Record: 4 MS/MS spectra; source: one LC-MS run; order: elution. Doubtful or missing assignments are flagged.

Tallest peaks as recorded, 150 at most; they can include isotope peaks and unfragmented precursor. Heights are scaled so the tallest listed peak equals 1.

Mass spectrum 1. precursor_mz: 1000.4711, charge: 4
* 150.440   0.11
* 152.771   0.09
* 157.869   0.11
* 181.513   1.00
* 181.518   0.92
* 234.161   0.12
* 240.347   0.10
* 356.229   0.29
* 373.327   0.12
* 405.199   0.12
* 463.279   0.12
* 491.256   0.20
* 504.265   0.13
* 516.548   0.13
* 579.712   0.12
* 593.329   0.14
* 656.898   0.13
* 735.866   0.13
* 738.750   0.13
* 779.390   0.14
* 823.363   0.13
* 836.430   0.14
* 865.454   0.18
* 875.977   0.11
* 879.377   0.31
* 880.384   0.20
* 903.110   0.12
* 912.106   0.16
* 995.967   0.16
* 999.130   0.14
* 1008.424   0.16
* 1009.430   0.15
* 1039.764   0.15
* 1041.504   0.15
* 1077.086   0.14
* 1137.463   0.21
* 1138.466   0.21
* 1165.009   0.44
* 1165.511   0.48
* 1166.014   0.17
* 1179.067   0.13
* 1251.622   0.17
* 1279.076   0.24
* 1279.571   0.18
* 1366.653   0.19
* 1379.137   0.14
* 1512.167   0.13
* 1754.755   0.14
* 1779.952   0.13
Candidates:
1) NKLPPAQYATDMLNIGNGPGGHAQMATIEEGSEDGTTGR	0.60
Peaks accounted for: 491.256 -> y5, 879.377 -> y9, 1008.424 -> y10, 1137.463 -> y11, 1165.009 -> y24(2+), 356.229 -> b3, 779.390 -> b14(2+), 1366.653 -> b27-17(2+), 995.967 -> precursor-18(4+), 880.384 -> y9 isotope, 1009.430 -> y10 isotope, 1138.466 -> y11 isotope, 1165.511 -> y24(2+) isotope, 1166.014 -> y24(2+) 2nd isotope

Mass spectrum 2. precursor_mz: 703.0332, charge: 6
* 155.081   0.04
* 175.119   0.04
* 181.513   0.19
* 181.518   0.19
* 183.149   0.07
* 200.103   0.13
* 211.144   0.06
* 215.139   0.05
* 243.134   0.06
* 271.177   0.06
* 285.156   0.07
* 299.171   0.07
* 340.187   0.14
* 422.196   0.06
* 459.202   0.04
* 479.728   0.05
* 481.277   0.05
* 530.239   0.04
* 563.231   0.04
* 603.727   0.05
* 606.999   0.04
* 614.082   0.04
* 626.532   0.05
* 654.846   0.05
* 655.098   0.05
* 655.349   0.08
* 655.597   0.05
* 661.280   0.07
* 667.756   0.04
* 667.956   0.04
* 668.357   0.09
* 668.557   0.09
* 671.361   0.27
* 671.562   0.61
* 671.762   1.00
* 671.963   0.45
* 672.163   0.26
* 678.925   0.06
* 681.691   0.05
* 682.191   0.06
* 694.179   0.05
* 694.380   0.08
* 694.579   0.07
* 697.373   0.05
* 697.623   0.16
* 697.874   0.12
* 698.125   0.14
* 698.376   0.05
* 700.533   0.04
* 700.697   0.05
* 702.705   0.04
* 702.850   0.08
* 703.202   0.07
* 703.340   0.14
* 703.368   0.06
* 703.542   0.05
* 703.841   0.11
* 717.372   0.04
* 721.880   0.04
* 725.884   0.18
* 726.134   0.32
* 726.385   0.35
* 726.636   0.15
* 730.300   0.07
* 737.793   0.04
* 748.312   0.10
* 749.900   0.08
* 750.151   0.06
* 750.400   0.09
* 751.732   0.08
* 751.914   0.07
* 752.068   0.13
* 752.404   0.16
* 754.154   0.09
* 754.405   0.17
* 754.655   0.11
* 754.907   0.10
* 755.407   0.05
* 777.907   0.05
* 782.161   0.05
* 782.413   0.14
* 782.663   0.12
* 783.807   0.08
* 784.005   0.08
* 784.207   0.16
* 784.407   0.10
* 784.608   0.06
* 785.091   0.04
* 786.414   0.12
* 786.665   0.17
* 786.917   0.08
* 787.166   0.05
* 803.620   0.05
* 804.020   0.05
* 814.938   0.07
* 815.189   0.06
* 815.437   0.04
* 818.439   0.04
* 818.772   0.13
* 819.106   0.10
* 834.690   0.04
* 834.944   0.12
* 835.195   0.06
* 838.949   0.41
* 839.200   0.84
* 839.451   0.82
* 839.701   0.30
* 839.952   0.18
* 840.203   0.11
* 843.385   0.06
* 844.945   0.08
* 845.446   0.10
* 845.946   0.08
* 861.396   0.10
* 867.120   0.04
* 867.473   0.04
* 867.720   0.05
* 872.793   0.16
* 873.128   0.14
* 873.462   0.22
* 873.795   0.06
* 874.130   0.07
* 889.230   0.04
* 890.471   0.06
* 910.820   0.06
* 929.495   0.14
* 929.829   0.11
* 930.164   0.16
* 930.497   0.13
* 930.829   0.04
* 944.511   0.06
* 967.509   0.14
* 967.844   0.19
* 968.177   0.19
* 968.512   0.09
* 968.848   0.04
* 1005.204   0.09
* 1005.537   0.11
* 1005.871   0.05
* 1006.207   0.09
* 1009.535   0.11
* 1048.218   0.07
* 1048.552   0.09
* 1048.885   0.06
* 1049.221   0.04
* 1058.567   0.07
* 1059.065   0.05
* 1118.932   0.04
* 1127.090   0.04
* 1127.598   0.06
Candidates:
1) GAAVC[+57.0215]AMSLPLEINGLYTVHVEAKGEGSPLRVEVANPAHR	0.90
Source protein: Uncharacterized protein (CHLRE_01g025400v5, A0A2K3E6E5)
Residues the ladder does not order: G1-A2, P10-L11, G15-L16, T18-V19, V21-E22, A23-K24, G25-E26, G27-H39
Peaks accounted for: 175.119 -> y1, 751.914 -> y14(2+), 844.945 -> y16(2+), 944.511 -> y18(2+), 1058.567 -> y20(2+), 1127.090 -> y21(2+), 751.732 -> y21(3+), 818.439 -> y23(3+), 872.793 -> y24(3+), 929.495 -> y26(3+), 967.509 -> y27(3+), 1005.204 -> y28(3+), 1048.218 -> y29(3+), 681.691 -> y38(6+), 200.103 -> b3, 299.171 -> b4, 459.202 -> b5, 530.239 -> b6, 661.280 -> b7, 748.312 -> b8, 861.396 -> b9, 730.300 -> b8-18, 843.385 -> b9-18, 271.177 -> a4, 752.068 -> y21(3+) isotope, 752.404 -> y21(3+) 2nd isotope, 845.446 -> y16(2+) isotope, 845.946 -> y16(2+) 2nd isotope, 873.128 -> y24(3+) isotope, 873.462 -> y24(3+) 2nd isotope, 873.795 -> y24(3+) 3rd isotope, 929.829 -> y26(3+) isotope, 930.164 -> y26(3+) 2nd isotope, 930.497 -> y26(3+) 3rd isotope, 967.844 -> y27(3+) isotope, 968.177 -> y27(3+) 2nd isotope, 968.512 -> y27(3+) 3rd isotope, 1005.537 -> y28(3+) isotope, 1005.871 -> y28(3+) 2nd isotope, 1006.207 -> y28(3+) 3rd isotope, 1048.552 -> y29(3+) isotope, 1048.885 -> y29(3+) 2nd isotope, 1049.221 -> y29(3+) 3rd isotope, 1059.065 -> y20(2+) isotope, 1127.598 -> y21(2+) isotope

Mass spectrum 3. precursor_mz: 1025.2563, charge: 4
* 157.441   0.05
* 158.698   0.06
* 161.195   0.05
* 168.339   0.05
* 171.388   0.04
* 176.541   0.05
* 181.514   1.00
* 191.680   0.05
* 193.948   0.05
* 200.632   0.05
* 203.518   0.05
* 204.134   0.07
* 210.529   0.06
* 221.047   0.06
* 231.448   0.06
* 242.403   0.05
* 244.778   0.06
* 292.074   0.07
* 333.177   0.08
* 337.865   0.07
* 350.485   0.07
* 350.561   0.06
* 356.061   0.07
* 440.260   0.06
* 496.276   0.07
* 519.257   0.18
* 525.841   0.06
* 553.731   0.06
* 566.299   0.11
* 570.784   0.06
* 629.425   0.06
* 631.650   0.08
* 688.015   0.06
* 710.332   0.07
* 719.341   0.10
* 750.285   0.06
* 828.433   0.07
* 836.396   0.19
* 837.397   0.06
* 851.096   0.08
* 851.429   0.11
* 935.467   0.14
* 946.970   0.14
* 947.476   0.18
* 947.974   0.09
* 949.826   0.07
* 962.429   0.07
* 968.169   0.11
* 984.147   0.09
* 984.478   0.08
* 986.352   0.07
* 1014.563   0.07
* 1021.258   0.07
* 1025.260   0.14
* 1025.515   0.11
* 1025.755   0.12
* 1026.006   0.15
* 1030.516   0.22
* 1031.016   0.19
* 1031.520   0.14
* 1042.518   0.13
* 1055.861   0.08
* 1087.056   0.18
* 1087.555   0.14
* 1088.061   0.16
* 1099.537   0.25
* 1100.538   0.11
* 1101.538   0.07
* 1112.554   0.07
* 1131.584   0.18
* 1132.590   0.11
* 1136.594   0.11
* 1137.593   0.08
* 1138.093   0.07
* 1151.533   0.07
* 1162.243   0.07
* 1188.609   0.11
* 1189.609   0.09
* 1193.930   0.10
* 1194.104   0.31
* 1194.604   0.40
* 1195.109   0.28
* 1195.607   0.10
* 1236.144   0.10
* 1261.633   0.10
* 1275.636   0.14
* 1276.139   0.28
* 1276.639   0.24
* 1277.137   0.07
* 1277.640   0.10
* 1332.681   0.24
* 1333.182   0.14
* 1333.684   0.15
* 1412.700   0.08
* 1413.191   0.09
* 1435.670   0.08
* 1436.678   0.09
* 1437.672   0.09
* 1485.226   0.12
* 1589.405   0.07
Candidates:
1) SLAEKHYEDLSARPFFPALVDYIC[+57.0215]SGPVVAM[+15.9949]VWEGK	0.90
Source protein: Nucleoside diphosphate kinase (CHLRE_16g650550v5, A8J9H8)
Residues the ladder does not order: S1-A18, Y22-I23, P27-V28, A30-V32, G35-K36
Peaks accounted for: 204.134 -> y2, 333.177 -> y3, 519.257 -> y4, 836.396 -> y7, 935.467 -> y8, 1131.584 -> y10, 566.299 -> y10(2+), 1188.609 -> y11, 1275.636 -> y12, 1435.670 -> y13, 1030.516 -> b18(2+), 1087.056 -> b19(2+), 1136.594 -> b20(2+), 1194.104 -> b21(2+), 1193.930 -> b32(3+), 1025.260 -> precursor(4+), 496.276 -> internal PALVD, 837.397 -> y7 isotope, 1025.515 -> precursor(4+) isotope, 1031.016 -> b18(2+) isotope, 1031.520 -> b18(2+) 2nd isotope, 1087.555 -> b19(2+) isotope, 1088.061 -> b19(2+) 2nd isotope, 1132.590 -> y10 isotope, 1189.609 -> y11 isotope, 1194.604 -> b21(2+) isotope, 1195.109 -> b21(2+) 2nd isotope, 1195.607 -> b21(2+) 3rd isotope, 1436.678 -> y13 isotope, 1437.672 -> y13 2nd isotope

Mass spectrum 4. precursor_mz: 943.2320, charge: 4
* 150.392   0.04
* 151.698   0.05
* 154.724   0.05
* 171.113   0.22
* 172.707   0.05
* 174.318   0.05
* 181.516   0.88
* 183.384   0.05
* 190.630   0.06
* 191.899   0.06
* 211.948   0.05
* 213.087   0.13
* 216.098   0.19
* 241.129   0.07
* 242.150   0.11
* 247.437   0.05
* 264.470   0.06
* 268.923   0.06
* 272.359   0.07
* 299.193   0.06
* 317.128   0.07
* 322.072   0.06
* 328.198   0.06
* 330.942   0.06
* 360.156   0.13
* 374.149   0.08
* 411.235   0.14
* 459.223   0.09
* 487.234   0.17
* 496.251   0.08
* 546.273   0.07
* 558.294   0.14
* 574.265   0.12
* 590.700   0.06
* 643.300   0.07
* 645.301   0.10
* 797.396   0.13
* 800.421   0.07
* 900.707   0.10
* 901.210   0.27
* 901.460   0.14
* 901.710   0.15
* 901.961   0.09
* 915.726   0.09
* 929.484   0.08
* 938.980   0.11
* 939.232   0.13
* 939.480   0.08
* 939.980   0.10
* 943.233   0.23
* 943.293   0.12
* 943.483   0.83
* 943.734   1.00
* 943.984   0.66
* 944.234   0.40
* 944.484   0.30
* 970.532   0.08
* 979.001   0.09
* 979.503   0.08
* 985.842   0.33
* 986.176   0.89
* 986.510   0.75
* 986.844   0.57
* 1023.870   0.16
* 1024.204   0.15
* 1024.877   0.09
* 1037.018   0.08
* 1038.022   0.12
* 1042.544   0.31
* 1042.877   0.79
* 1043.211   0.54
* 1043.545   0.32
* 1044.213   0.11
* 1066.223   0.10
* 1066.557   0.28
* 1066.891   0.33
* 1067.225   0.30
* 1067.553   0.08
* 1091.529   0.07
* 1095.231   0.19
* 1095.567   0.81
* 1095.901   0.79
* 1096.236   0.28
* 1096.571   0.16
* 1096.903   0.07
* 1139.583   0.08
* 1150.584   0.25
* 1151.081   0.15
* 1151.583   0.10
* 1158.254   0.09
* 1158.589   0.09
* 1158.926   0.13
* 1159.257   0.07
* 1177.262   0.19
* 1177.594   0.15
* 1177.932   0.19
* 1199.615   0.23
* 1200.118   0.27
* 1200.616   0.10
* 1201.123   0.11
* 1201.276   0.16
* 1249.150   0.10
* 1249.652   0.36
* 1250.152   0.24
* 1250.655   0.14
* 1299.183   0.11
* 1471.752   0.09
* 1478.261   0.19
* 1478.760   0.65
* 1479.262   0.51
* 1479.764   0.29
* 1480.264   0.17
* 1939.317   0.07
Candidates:
1) GIAGGMSAGLPDFVVVNLDDLEKHFNAGEDVTLAAVK	0.90
Source protein: Large ribosomal subunit protein uL15/eL18 domain-containing protein (CHLRE_14g612450v5, A0A2K3CXF2)
Residues the ladder does not order: G1-I2, G4-M6, G9-L10, P11-V14, N17-D19, D20-E22, K23-K37
Peaks accounted for: 800.421 -> y15(2+), 979.001 -> y18(2+), 1199.615 -> y22(2+), 1249.150 -> y23(2+), 1478.261 -> y27(2+), 985.842 -> y27(3+), 1042.544 -> y29(3+), 1066.223 -> y30(3+), 1095.231 -> y31(3+), 900.707 -> y35(4+), 171.113 -> b2, 242.150 -> b3, 487.234 -> b6, 574.265 -> b7, 645.301 -> b8, 1471.752 -> b16, 797.396 -> b10-18, 546.273 -> a7, 938.980 -> precursor-17(4+), 943.233 -> precursor(4+), 216.098 -> internal SAG, 317.128 -> internal AGGM, 360.156 -> internal PDF, 459.223 -> internal PDFV, 558.294 -> internal PDFVV, 939.232 -> precursor-17(4+) isotope, 939.480 -> precursor-17(4+) 2nd isotope, 943.483 -> precursor(4+) isotope, 943.734 -> precursor(4+) 2nd isotope, 943.984 -> precursor(4+) 3rd isotope, 979.503 -> y18(2+) isotope, 986.176 -> y27(3+) isotope, 986.510 -> y27(3+) 2nd isotope, 986.844 -> y27(3+) 3rd isotope, 1042.877 -> y29(3+) isotope, 1043.211 -> y29(3+) 2nd isotope, 1043.545 -> y29(3+) 3rd isotope, 1066.557 -> y30(3+) isotope, 1066.891 -> y30(3+) 2nd isotope, 1067.225 -> y30(3+) 3rd isotope, 1200.118 -> y22(2+) isotope, 1200.616 -> y22(2+) 2nd isotope, 1201.123 -> y22(2+) 3rd isotope, 1478.760 -> y27(2+) isotope, 1479.262 -> y27(2+) 2nd isotope, 1479.764 -> y27(2+) 3rd isotope

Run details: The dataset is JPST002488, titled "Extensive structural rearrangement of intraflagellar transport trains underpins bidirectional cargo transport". Derived from Chlamydomonas reinhardtii. Sample conditions: strain: CC-4422 (dhc1b-3, mt+); genotype: dhc1b-3 temperature-sensitive dynein-2 heavy chain mutant; material: cilia; treatment: 34 °C for 10 hours, in situ DSSO cross-linking; medium: Tris-acetate-phosphate (TAP); extract: DSSO cross-linked peptides, size exclusion chromatography fraction; fraction: SEC B2. Proteins were digested with trypsin. Acquisition instrument: Orbitrap Eclipse.